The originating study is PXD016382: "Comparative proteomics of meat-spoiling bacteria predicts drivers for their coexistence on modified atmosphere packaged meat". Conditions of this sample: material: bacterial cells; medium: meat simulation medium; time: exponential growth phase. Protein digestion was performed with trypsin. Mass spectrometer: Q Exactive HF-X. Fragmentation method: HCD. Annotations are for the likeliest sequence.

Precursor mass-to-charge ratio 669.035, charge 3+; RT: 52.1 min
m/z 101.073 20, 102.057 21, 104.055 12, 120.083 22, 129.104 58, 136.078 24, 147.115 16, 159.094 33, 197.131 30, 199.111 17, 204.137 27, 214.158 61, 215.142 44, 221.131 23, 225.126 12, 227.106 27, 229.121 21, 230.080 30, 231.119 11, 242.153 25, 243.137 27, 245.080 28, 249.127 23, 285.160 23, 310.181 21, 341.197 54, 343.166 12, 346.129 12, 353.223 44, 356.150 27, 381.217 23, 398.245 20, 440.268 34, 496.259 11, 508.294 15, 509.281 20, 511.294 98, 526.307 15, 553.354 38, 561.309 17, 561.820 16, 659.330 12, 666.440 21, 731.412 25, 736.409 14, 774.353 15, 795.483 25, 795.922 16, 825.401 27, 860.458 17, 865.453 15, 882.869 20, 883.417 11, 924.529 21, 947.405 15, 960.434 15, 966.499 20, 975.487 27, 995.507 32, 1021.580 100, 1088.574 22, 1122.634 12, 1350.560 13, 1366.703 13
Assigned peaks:
ion	m/z
a1	101.073
imm E	102.057
y1-H2O	129.104
y1	147.115
int. TP	199.111
y2	204.137
a2	214.158
int. EI-CO	215.142
b2-NH3	225.126
int. PE	227.106
int. ID	229.121
b2	242.153
int. EI	243.137
int. DE	245.080
int. GVQ	285.160
y3	341.197
int. DET	346.129
int. PEE	356.150
b4-NH3	381.217
b4	398.245
y4	440.268
b5-H2O	508.294
b5-NH3	509.281
y9^2+	511.294
b5	526.307
y5	553.354
y10^2+	561.820
y6	666.440
b7-H2O	736.409
y7	795.483
y14-NH3^2+	795.922
b8-H2O	865.453
y8	924.529
b9-H2O	966.499
y9	1021.580
y10	1122.634
y12	1366.703
Best hit: QLGVQIDETPEEIIVHGK (0.99)
Share of listed intensity explained: 65%
Bonds covered: 14 of 17
Protein: 3-phosphoshikimate 1-carboxyvinyltransferase (aroA, A0A7Z8CZ86)
Taxon: Carnobacterium divergens
Measured neutral mass: 2004.083 Da
Apparently also in the isolation window: FTLDEGLSEAVR (2+), giving b2 249.127, y5 561.309, y7 731.412, y8 860.458, y9 975.487, y10 1088.574